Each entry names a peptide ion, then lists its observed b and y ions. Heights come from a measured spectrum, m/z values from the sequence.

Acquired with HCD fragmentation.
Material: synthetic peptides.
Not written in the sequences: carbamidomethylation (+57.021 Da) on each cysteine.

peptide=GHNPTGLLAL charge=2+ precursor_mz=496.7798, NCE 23
132.102 28 y1
195.088 2 b2
203.139 71 y2
309.131 4 b3
316.223 8 y3
339.172 8 b7(2+)
395.714 45 b8(2+)
431.233 52 b9(2+)
507.231 2 b5
564.253 3 b6
677.337 53 b7
790.421 100 b8
861.458 43 b9

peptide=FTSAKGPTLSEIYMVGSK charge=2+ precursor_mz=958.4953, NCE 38
147.113 33 y1
234.145 34 y2
249.123 43 b2
291.166 100 y3
336.155 15 b3
390.235 64 y4
407.193 4 b4
521.275 50 y5
535.287 6 b5
560.288 12 b11(2+)
592.309 24 b6
684.339 53 y6
698.361 7 b13(2+)
755.403 12 y14(2+)
797.423 16 y7
1013.497 24 y9
1119.568 23 b11
1126.581 5 y10
1232.652 5 b12
1324.682 17 y12
1381.703 27 y13

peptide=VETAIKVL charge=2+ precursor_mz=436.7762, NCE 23
132.102 13 y1
229.118 84 b2
231.170 6 y2
322.721 6 y6(2+)
330.166 8 b3
359.265 17 y3
371.229 2 b7(2+)
387.242 1 y7(2+)
401.203 5 b4
472.349 12 y4
514.287 4 b5
543.386 14 y5
642.382 5 b6
644.434 100 y6
741.451 10 b7
773.477 20 y7

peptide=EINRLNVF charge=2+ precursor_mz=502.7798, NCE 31
166.086 98 y1
243.134 8 b2
265.155 22 y2
370.706 6 b6(2+)
513.278 13 b4
626.362 10 b5
648.383 8 y5
740.405 100 b6
762.426 55 y6
839.473 42 b7
875.510 4 y7

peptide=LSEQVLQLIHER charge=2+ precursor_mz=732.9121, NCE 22
441.220 100 y3
554.305 33 y4
557.293 33 b5
632.854 33 y10(2+)
667.389 33 y5
676.370 33 y11(2+)
795.447 67 y6
908.531 100 y7
1007.600 33 y8

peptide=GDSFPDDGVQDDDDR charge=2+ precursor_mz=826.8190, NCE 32
173.056 8 b2
175.119 15 y1
260.088 28 b3
290.146 23 y2
405.173 10 y3
407.156 2 b4
520.200 14 y4
623.745 62 y11(2+)
635.227 12 y5
697.279 8 y12(2+)
763.285 24 y6
862.354 6 y7
919.375 36 y8
1034.402 29 y9
1149.429 21 y10
1246.482 100 y11
1393.550 2 y12